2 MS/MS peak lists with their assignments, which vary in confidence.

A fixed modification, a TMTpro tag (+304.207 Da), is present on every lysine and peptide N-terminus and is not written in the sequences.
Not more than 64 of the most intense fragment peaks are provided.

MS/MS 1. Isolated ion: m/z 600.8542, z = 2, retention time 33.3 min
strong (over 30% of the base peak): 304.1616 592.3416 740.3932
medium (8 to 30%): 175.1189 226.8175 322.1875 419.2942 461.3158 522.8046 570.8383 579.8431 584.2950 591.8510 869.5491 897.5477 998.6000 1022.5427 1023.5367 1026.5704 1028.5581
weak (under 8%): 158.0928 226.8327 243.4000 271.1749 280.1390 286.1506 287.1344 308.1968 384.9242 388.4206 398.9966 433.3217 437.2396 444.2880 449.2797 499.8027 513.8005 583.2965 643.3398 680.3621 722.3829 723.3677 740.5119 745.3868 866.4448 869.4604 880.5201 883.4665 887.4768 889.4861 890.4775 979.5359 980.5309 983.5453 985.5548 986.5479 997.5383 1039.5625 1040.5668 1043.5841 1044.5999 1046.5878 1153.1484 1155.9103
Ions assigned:
175.1189	y1 +R
304.1616	y2 +E
643.3398	y5 +PLE
740.3932	y6 +P
461.3158	b1 +R
897.5477	b5
449.2797	b5^2
513.8005	b6^2 +E
158.0928	y1-NH3
286.1506	y2-H2O
287.1344	y2-NH3
722.3829	y6-H2O
723.3677	y6-NH3
880.5201	b5-NH3
433.3217	a1
869.5491	a5
591.8510	prec-H2O^2
592.3416	prec-NH3^2
308.1968	PPL internal
437.2396	PPLE internal
Ranked matches:
* RPPLEER	0.75

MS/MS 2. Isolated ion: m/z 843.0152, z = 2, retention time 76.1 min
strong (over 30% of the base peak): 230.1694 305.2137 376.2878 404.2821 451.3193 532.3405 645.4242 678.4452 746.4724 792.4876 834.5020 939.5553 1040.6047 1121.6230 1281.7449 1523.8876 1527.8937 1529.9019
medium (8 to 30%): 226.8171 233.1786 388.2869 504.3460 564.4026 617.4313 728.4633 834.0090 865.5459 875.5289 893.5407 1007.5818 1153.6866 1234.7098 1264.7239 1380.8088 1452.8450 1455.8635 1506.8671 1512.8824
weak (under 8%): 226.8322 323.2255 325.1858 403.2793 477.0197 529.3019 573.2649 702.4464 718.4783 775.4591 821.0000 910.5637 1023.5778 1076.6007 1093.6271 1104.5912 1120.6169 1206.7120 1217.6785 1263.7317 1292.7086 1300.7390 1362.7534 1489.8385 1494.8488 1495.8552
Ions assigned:
451.3193	y1 +K
564.4026	y2 +L
678.4452	y3 +N
792.4876	y4 +N
939.5553	y5 +F
1040.6047	y6 +T
1153.6866	y7 +L
1281.7449	y8 +Q
404.2821	b1 +V
532.3405	b2 +Q
645.4242	b3 +L
746.4724	b4 +T
893.5407	b5 +F
1007.5818	b6 +N
1121.6230	b7 +N
1234.7098	b8 +L
775.4591	y4-NH3
1023.5778	y6-NH3
1263.7317	y8-H2O
1264.7239	y8-NH3
728.4633	b4-H2O
875.5289	b5-H2O
1104.5912	b7-NH3
1217.6785	b8-NH3
376.2878	a1
504.3460	a2
617.4313	a3
718.4783	a4
865.5459	a5
1093.6271	a7
1206.7120	a8
834.0090	prec-H2O^2
834.5020	prec-NH3^2
305.2137	intact tag
Ranked matches:
* VQLTFNNLK	0.75
* VQITFNNLK	0.25
I/L variants: identical fragment masses.

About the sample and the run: Proteins were subjected to digestion with trypsin. Measurements were performed with Orbitrap Fusion Lumos as the instrument.